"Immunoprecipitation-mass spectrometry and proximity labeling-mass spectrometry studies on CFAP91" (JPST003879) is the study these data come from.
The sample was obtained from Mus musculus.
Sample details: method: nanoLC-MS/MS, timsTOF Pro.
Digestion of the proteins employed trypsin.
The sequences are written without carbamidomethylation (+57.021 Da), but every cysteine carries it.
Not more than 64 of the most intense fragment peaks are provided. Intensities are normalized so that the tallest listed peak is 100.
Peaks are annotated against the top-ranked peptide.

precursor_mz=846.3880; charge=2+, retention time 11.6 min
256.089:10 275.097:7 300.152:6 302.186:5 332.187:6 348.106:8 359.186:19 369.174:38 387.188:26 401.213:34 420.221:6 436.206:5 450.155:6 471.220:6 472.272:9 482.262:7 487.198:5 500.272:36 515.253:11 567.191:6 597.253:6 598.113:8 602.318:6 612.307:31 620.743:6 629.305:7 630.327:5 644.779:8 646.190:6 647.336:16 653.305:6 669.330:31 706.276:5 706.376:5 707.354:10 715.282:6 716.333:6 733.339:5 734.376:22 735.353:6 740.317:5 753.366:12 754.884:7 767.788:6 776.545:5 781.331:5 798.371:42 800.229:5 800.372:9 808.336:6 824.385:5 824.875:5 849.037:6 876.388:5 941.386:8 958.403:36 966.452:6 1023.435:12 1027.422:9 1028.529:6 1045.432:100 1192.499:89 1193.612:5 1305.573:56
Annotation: {"y3 +PER": 401.213, "y4 +N": 515.253, "y5 +P": 612.307, "y6 +G": 669.330, "y7 +E": 798.371, "y8 +C": 958.403, "y9 +S": 1045.432, "y10 +F": 1192.499, "y11 +L": 1305.573, "y11^2": 653.305, "y13^2 +SI": 753.366, "b4": 387.188, "b5 +L": 500.272, "b6 +F": 647.336, "b7 +S": 734.376, "b9 +CE": 1023.435, "y8-NH3": 941.386, "y9-H2O": 1027.422, "y11-NH3^2": 644.779, "b3-H2O": 256.089, "b4-H2O": 369.174, "b5-H2O": 482.262, "b8-H2O": 876.388, "a5": 472.272, "a7": 706.376}
Match: DASILFSCEGPNPER [firm, 99%]
PTMs: only the fixed ones
Calculated monoisotopic mass: 1690.7621 Da
Matched intensity: 73%
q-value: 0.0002
Organism: Mus musculus
Observed mass: 1690.761 Da
Order not shown by the fragments: D1-A2, S3-I4, P13-R15